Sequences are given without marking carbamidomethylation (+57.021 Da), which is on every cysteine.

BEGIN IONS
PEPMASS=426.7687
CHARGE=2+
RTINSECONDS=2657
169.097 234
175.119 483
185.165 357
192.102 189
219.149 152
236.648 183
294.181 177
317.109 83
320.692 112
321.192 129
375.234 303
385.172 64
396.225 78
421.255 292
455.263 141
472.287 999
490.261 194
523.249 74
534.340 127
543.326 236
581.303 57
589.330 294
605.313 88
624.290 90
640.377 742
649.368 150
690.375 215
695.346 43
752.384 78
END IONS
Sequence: LVPAPSIR
Confidence in the match: firm
PTMs: none
Monoisotopic mass: 851.5229 Da
Error: -0.0 ppm
Explained intensity: 60%
Cleavages seen: 5 of 7
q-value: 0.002
From protein: Uncharacterized protein si:ch211-183d21.1 (si:ch211-183d21.1, A0A1S3NFZ3)
Residues: 477-484
Taxon: Salmo salar
Observed mass: 851.523 Da
Order taken from the database: L1-V2, S6-I7
Interpreted peaks:
169.097	internal PA
175.119	y1
185.165	a2
236.648	y4++
320.692	y6++
375.234	y3
455.263	y4-NH3
472.287	y4
543.326	y5
640.377	y6
Another precursor seems to contribute: SNDIFVR (2+), giving b3 317.109, y3 421.255, y4 534.340, y5 649.368

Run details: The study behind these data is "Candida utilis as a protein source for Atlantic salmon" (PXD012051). The biological material was derived from Salmo salar. Sample details: material: blood plasma. The protease here was trypsin. The data come from Q Exactive.